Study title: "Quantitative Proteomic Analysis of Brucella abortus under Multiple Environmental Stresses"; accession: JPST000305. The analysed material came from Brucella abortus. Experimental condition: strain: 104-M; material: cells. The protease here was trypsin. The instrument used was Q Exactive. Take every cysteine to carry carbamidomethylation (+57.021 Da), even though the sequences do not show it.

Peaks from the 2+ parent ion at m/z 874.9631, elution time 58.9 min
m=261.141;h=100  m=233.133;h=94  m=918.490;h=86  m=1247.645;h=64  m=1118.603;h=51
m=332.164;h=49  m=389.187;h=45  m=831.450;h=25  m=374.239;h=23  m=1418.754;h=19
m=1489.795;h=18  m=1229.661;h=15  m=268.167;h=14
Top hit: M[Oxidation]IAGLESISGGTLEIGGK, strong
Calculated mass: 1747.9026 Da
Precursor error: +5.2 ppm
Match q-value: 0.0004
Source protein: Sugar ABC transporter, ATP-binding protein (BruAb1_0233, Q57FE4)
Protein positions: 48-65
Species: Brucella abortus
Stretches of unproven order: M1-A3, S7-I8, G10-E14, I15-K18
Fragment matches: a2 (233.13), b3-CH4SO (268.17), b3 (332.16), y4 (374.24), b4 (389.19), y9 (831.45), y10 (918.49), y12 (1118.60), y13 (1247.65)